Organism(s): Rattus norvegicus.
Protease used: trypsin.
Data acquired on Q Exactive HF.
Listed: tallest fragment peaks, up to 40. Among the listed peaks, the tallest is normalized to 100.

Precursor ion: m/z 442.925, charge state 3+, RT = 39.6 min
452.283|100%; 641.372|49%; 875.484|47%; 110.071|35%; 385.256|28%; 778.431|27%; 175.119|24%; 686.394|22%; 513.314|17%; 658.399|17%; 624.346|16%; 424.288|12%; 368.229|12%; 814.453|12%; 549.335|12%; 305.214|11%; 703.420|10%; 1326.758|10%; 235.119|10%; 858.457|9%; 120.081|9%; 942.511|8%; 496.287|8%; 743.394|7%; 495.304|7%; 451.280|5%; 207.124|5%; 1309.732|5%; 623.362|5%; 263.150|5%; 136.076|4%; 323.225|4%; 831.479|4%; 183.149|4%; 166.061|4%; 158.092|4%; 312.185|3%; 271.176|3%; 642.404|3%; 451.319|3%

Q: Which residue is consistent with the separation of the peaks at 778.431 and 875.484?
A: Gap 97.053: proline (P), residue mass 97.053.

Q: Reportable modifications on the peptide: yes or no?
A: The answer is yes: a TMTpro tag on the N-terminus.

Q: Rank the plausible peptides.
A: [TMTpro]-FPHQQPLR - 99%

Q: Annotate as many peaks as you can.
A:
175.119	y1
385.256	y3
513.314	y4
641.372	y5
778.431	y6
875.484	y7
452.283	b1
549.335	b2
686.394	b3
814.453	b4
942.511	b5
158.092	y1-NH3
271.176	y2-NH3
368.229	y3-NH3
495.304	y4-H2O
496.287	y4-NH3
624.346	y5-NH3
858.457	y7-NH3
424.288	a1
658.399	a3
1326.758	precursor
207.124	internal PH-CO
235.119	internal PH
110.071	imm. H
120.081	imm. F
305.214	cleaved tag